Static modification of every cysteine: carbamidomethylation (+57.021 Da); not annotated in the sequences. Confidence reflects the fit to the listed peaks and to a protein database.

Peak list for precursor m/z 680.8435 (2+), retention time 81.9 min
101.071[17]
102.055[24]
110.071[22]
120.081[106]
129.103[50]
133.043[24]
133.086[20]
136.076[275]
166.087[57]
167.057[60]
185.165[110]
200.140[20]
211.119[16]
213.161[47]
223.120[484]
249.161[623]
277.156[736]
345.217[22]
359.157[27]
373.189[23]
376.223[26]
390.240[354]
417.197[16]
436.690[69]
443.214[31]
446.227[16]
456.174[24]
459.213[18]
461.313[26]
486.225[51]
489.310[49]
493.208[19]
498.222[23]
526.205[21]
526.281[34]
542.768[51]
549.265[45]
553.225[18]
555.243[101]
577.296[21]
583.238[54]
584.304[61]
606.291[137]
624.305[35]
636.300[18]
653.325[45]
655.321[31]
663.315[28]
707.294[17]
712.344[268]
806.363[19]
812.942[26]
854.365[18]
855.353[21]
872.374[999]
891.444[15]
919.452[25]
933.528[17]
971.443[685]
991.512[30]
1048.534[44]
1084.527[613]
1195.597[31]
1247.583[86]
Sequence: LYLVCGERGFF, confident, 99%
Formula: C64H93N15O16S
Theoretical neutral mass: 1359.6645 Da
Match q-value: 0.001
Precursor neutral mass: 1359.672 Da
Order not fixed by the main ion series: none
Fragment ions: y_1 at 166.087; y_4 at 526.281; y_5 at 655.321; y_6 at 712.344; y_7 at 872.374; y_7^2+ at 436.690; y_8 at 971.443; y_8^2+ at 486.225; y_9 at 1084.527; y_9^2+ at 542.768; y_10 at 1247.583; y_10^2+ at 624.305; b_2 at 277.156; b_3 at 390.240; b_4 at 489.310; b_8 at 991.512; b_9 at 1048.534; b_10 at 1195.597; y_7-H2O at 854.365; y_7-NH3 at 855.353; a_2 at 249.161; a_4 at 461.313; internal LV-CO at 185.165; internal LV at 213.161; internal LVC at 373.189; internal YLV at 376.223; Imm-E at 102.055; Imm-F at 120.081; Imm-C(cam) at 133.043; Imm-Y at 136.076

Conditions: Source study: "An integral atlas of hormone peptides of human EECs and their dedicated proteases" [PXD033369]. Biological source: Homo sapiens. Conditions of this sample: genotype: wild type. No protease was used to prepare these peptides. Tandem mass spectra were obtained on Orbitrap Exploris 480.